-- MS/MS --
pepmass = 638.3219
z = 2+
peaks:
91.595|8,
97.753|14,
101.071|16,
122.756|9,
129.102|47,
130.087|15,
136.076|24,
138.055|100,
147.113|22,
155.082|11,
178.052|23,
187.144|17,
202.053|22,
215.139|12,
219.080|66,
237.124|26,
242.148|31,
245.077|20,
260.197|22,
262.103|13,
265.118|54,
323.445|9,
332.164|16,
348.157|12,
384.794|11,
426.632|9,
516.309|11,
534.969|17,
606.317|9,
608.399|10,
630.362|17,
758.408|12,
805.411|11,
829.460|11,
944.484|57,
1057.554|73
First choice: MSDSPKNQLQK [high, 90%]
Elemental formula: C52H90N16O19S
Monoisotopic mass: 1274.6289 Da
Precursor error: +0.3 ppm
Protein: Amino acid/polyamine/organocation transporter, APC superfamily (SAMN05444388_10519, A0A1M5NI66)
Location: 1-11
Taxon: Flavobacterium johnsoniae
Order taken from the database: M1-S2, D3-K6, Q8-Q10
Peak labels:
- 101.07: Q immonium
- 129.10: y1-H2O
- 130.09: y1-NH3
- 147.11: y1
- 219.08: b2
- 516.31: y4
- 630.36: y5
- 1057.55: y9

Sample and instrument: The material is from Flavobacterium johnsoniae. Sample details: strain: CJ1827 (streptomycin-resistant derivative of ATCC 17061); material: cell lysate; medium: Casitone Yeast Extract (CYE); extract: anti-GFP co-immunoprecipitation after DSSO cross-linking. Protease: trypsin. The mass spectrometer was Q Exactive Plus. Multiply charged fragments may be listed at their singly charged m/z, since the data were charge-deconvoluted.